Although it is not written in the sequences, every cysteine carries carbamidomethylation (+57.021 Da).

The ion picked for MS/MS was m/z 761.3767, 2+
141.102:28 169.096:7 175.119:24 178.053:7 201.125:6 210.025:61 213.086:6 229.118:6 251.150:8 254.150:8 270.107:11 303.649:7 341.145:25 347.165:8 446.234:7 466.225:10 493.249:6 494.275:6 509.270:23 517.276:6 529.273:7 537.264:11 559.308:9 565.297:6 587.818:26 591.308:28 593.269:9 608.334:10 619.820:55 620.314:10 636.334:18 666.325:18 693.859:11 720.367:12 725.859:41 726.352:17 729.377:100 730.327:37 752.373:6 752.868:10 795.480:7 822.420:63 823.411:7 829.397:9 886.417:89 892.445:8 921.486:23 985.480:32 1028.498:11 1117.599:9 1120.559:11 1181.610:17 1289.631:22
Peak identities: y(1) at 175.119, y(3) at 347.165, y(4) at 446.234, y(5) at 593.269, y(6) at 730.327, y(7) at 829.397, y(8) at 886.417, y(9) at 985.480, y(9)(2+) at 493.249, y(11) at 1181.610, y(11)(2+) at 591.308, y(12)(2+) at 619.820, y(14)(2+) at 725.859, b(2) at 169.096, b(4) at 341.145, b(6) at 537.264, b(7) at 636.334, y(5)-CH4SO at 529.273, y(8)-CH4SO at 822.420, y(9)-CH4SO at 921.486, y(11)-CH4SO(2+) at 559.308, y(12)-CH4SO(2+) at 587.818, y(14)-CH4SO(2+) at 693.859, a(2) at 141.102, a(6) at 509.270, prec-CH4SO(2+) at 729.377, prec-H2O(2+) at 752.373, prec-NH3(2+) at 752.868, int PD at 213.086, int GPV at 254.150, int PDG at 270.107, int PDGPV at 466.225, int PDGPVV at 565.297
ID: APDGPVVGVHM[Oxidation]VGDR - 0.99
Precursor mass error: -1.1 ppm; Bonds covered: 12 of 14; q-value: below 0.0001; Protein match: Dihydrolipoyl dehydrogenase (RAM_11050, A0A9R0NU49); Protein positions: 392-406; Protein's organism: Amycolatopsis mediterranei; Stretches of unproven order: P5-V6, G13-D14

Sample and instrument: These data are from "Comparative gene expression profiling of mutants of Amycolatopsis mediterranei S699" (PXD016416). Organism(s): Amycolatopsis mediterranei S699. Sample conditions: material: cells. Digestion enzyme: trypsin. The measurements were made on Q Exactive.